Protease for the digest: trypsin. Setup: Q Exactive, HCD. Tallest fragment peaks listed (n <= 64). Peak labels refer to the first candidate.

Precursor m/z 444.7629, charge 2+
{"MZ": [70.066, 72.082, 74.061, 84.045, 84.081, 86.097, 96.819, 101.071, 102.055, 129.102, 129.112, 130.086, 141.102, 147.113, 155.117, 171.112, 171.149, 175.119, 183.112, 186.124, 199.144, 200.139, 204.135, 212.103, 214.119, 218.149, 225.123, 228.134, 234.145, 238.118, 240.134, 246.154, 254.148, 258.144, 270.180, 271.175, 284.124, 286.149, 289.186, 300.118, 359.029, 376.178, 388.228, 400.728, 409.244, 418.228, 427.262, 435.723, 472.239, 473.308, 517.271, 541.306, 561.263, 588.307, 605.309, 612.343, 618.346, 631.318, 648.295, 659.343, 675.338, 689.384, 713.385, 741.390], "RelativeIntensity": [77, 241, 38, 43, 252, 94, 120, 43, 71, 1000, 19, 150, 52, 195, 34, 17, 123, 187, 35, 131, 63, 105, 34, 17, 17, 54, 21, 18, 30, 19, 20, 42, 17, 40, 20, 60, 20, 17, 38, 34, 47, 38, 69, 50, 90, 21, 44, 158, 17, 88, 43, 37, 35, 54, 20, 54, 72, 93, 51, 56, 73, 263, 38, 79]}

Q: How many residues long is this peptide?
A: Residue count: 9.

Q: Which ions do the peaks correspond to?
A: y1 (147.11), y2 (218.15), y3 (289.19), y4 (418.23), y6 (618.35), y7 (689.38), y8++ (409.24), b2 (200.14), b3 (271.18), y1-H2O (129.10), y1-NH3 (130.09), y8-NH3++ (400.73), b2-NH3 (183.11), b3-NH3 (254.15), imm E-H2O (84.05), imm K-NH3 (84.08), imm L/I (86.10), imm E (102.06)

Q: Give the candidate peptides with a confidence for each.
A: AKASLEAAK, confident, 99%